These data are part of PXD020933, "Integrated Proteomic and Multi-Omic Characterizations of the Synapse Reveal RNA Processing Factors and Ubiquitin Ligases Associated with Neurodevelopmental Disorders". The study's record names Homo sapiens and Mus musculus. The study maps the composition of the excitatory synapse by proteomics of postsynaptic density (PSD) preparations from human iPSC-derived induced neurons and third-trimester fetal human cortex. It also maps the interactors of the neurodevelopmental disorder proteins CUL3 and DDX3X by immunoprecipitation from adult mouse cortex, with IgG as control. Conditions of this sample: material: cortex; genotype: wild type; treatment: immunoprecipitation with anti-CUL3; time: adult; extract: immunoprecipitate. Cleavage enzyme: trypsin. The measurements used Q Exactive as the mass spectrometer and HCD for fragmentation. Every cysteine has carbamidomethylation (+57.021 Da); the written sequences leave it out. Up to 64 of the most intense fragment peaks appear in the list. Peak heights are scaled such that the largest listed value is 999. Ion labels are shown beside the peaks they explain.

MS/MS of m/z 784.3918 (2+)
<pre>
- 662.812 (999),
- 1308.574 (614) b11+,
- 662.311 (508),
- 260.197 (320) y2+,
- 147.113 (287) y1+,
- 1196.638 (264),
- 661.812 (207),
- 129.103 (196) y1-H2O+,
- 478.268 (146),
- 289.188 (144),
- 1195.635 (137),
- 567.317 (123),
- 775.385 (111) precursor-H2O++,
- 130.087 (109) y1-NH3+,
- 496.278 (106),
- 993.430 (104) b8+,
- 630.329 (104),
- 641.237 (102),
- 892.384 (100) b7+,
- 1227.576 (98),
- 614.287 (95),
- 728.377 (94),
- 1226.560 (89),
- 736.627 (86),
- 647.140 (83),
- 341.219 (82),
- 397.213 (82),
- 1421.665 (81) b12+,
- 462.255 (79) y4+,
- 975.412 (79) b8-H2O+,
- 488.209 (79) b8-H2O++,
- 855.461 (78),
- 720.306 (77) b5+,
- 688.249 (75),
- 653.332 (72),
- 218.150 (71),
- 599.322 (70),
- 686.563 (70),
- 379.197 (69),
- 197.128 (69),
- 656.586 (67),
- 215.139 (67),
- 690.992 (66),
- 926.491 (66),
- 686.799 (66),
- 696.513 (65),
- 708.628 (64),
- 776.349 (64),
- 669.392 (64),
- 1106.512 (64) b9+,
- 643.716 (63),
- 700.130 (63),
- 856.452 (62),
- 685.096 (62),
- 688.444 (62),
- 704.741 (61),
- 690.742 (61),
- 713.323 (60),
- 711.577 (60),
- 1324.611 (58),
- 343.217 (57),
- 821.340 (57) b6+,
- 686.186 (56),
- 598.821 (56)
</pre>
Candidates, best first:
  (fo)-QRDYETATLSDIK | 0.80
  something unlisted | 0.20